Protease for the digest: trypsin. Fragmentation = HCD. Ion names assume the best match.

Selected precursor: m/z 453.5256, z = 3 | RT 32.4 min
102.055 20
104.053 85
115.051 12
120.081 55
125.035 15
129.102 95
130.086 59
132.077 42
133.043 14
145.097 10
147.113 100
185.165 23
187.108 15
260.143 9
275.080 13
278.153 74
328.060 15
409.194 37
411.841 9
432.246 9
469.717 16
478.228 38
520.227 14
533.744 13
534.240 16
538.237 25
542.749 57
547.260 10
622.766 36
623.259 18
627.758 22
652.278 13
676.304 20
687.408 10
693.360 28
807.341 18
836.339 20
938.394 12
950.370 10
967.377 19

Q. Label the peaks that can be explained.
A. {"102.06": "imm. E", "104.05": "imm. M", "120.08": "imm. F", "129.10": "y1-18", "130.09": "y1-17", "133.04": "imm. C(cam)", "147.11": "y1", "260.14": "y2-18", "275.08": "b2", "278.15": "y2", "409.19": "y3", "469.72": "y7-17^2", "478.23": "y7^2", "520.23": "y4-18", "533.74": "y8-18^2", "534.24": "y8-17^2", "538.24": "y4", "542.75": "y8^2", "547.26": "internal ERFN", "622.77": "y9^2", "652.28": "y5", "950.37": "b7"}

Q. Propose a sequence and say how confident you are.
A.
* NC[+57.0215]ERFNEMMK	secure

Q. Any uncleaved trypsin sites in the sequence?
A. 1 (after R4).

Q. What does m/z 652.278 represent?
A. m/z 652.278 is y5: the last 5 residues (NEMMK), charge 1+.

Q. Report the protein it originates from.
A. E3 ubiquitin-protein ligase TRIM33 (TRIM33, Q9UPN9), residues 1034 to 1043.